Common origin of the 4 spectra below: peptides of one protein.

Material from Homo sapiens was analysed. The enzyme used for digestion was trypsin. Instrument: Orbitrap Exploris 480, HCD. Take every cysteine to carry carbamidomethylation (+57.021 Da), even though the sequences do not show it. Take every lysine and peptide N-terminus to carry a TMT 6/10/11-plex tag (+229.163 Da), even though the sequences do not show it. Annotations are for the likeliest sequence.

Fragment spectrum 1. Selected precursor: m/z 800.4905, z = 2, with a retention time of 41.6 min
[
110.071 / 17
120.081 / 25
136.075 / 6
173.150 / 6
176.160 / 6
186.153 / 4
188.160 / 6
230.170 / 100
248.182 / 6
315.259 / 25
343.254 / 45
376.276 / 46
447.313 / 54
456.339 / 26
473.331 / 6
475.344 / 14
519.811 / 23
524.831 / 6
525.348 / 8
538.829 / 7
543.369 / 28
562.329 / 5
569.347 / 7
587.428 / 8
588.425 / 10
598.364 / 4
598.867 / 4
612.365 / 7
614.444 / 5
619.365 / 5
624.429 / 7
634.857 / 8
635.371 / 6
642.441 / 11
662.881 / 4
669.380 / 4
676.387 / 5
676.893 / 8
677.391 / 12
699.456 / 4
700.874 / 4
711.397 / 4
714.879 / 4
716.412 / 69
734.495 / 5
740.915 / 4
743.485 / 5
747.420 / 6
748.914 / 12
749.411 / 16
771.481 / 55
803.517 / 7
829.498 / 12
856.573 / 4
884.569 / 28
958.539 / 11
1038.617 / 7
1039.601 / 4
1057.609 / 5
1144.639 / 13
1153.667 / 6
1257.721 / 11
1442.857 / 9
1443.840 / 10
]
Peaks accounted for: 376.276 = y1 +K; 447.313 = y2 +A; 619.365 = y4 +GD; 716.412 = y5 +P; 829.498 = y6 +L; 958.539 = y7 +E; 1057.609 = y8 +V; 1144.639 = y9 +S; 1257.721 = y10 +I; 343.254 = b1 +I; 456.339 = b2 +I; 543.369 = b3 +S; 642.441 = b4 +V; 771.481 = b5 +E; 884.569 = b6 +L; 1153.667 = b9 +PGD; 1039.601 = y8-18; 624.429 = b4-18; 315.259 = a1; 614.444 = a4; 743.485 = a5; 856.573 = a6; 230.170 = whole tag
Top candidate: IISVELPGDAK
Assignment confidence: 99%

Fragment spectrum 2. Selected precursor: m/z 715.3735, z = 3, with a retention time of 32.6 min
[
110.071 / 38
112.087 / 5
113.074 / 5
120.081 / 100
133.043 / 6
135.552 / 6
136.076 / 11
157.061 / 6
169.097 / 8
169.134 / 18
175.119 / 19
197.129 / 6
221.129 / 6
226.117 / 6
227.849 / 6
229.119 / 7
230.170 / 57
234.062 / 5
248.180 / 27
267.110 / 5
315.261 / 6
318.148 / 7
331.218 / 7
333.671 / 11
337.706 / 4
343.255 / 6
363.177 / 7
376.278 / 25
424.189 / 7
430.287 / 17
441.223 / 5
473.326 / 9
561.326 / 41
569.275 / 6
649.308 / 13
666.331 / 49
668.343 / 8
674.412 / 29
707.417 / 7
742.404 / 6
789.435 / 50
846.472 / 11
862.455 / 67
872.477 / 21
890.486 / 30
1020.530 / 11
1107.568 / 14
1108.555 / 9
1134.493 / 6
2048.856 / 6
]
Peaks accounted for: 175.119 = y1 +R; 441.223 = y3 +HE; 569.275 = y4 +Q; 666.331 = y5 +P; 333.671 = y5^2; 862.455 = y7 +PV; 1020.530 = y9 +SA; 1107.568 = y10 +S; 331.218 = b1 +T; 430.287 = b2 +V; 561.326 = b3 +M; 674.412 = b4 +L; 789.435 = b5 +D; 890.486 = b6 +T; 424.189 = y3-17; 649.308 = y5-17; 872.477 = b6-18; 169.097 = internal AP; 169.134 = internal PV-28; 197.129 = internal PV; 226.117 = internal PQ; 229.119 = internal LD; 267.110 = internal HE; 363.177 = internal PQH; 110.071 = Imm-H; 112.087 = Imm-R-17; 120.081 = Imm-F; 230.170 = whole tag
Top candidate: TVMLDTFSSAPVPQHER
Assignment confidence: 99%

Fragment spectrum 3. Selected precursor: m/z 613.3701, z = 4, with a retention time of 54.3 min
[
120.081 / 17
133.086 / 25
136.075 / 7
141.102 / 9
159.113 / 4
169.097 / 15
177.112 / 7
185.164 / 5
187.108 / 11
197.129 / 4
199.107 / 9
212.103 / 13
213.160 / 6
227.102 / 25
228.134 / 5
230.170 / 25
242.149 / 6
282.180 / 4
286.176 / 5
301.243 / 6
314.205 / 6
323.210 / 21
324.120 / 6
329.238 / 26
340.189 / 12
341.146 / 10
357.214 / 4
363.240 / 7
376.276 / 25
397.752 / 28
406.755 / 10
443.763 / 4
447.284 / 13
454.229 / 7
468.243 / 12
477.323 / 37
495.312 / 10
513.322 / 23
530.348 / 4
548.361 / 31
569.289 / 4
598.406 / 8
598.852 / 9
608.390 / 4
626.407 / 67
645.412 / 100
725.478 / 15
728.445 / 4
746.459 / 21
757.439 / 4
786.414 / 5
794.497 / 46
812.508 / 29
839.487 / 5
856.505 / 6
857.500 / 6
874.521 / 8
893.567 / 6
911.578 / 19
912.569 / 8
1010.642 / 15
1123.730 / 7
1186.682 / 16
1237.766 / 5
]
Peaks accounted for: 376.276 = y1 +K; 477.323 = y2 +T; 548.361 = y3 +A; 645.412 = y4 +P; 323.210 = y4^2; 746.459 = y5 +T; 874.521 = y6 +Q; 329.238 = b1 +V; 513.322 = b3 +PS; 626.407 = b4 +L; 725.478 = b5 +V; 812.508 = b6 +S; 911.578 = b7 +V; 1010.642 = b8 +V; 1123.730 = b9 +I; 1237.766 = b10 +N; 530.348 = y3-18; 314.205 = y4-18^2; 728.445 = y5-18; 856.505 = y6-18; 857.500 = y6-17; 495.312 = b3-18; 608.390 = b4-18; 794.497 = b6-18; 893.567 = b7-18; 301.243 = a1; 141.102 = internal PA-28; 159.113 = internal VS-28; 169.097 = internal PA; 185.164 = internal LV-28; 187.108 = internal VS; 199.107 = internal TP; 212.103 = internal NP; 213.160 = internal LV; 227.102 = internal PE; 228.134 = internal IN; 242.149 = internal LQ; 286.176 = internal VSV; 340.189 = internal PEL; 341.146 = internal NPE; 454.229 = internal INPE; 468.243 = internal PELQ; 569.289 = internal PELQT; 230.170 = whole tag
Top candidate: VPSLVSVVINPELQTPATK
Assignment confidence: 99%

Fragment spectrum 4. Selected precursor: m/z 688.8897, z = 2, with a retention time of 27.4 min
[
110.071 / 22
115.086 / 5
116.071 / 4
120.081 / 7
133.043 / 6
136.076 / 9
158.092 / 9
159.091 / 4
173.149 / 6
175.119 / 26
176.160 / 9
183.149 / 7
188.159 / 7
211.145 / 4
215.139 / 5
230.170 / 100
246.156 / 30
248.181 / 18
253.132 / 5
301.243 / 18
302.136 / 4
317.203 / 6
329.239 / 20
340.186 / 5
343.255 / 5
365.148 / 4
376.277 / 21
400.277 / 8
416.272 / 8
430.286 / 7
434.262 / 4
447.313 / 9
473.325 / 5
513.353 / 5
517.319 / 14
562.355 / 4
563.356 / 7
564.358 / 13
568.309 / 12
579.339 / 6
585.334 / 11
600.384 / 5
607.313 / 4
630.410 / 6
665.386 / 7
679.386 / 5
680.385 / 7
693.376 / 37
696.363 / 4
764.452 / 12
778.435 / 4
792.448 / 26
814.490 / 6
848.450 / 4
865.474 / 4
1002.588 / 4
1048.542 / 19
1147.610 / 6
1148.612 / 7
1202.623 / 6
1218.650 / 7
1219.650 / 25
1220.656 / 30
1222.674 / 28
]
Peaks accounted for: 175.119 = y1 +R; 246.156 = y2 +A; 585.334 = y5 +PLE; 1048.542 = y9; 329.239 = b1 +V; 416.272 = b2 +S; 579.339 = b3 +Y; 693.376 = b4 +N; 792.448 = b5 +V; 1002.588 = b7 +PL; 158.092 = y1-17; 568.309 = y5-17; 301.243 = a1; 665.386 = a4; 764.452 = a5; 680.385 = parent-17^2; 340.186 = internal PLE; 365.148 = internal SYN; 136.076 = Imm-Y; 230.170 = whole tag
Top candidate: VSYNVPLEAR
Assignment confidence: 99%

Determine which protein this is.
Reelin (RELN, P78509).